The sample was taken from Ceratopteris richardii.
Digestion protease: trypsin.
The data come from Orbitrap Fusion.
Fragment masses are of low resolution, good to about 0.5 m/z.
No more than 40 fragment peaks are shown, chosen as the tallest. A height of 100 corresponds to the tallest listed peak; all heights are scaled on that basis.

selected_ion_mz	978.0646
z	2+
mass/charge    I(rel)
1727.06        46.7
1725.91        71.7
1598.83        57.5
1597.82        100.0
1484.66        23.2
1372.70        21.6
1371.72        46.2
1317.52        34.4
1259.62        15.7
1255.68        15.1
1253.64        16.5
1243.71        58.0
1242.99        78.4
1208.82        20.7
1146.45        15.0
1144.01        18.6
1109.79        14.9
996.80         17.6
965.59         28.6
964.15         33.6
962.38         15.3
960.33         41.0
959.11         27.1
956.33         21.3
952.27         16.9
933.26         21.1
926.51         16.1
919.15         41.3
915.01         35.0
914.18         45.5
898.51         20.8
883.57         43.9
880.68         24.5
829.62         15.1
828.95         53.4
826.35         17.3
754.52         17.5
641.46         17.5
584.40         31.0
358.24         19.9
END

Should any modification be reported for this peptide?
Negative.

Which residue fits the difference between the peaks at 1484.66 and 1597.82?
Between the peaks lies a gap of 113.16, matching leucine or isoleucine (L/I), for which the residue mass is 113.08.

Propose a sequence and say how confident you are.
LLNEYNVILEGILLKPN
Confidence: 0.99

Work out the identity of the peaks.
y3	358.24
y5	584.40
y7	754.52
y8	883.57
y9	996.80
y10	1109.79
y11	1208.82
b12	1371.72
b12 isotope	1372.70
b13	1484.66
b14	1597.82
b14 isotope	1598.83
b15	1725.91
b15 isotope	1727.06

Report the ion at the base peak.
m/z 1597.82 is b14: the first 14 residues (LLNEYNVILEGILL), charge 1+.

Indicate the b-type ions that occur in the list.
b12, b13, b14 and b15.

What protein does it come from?
Fructose-bisphosphate aldolase (KP509_21G074600, A0A8T2SEK4), residues 256 to 272.

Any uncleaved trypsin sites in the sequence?
Zero.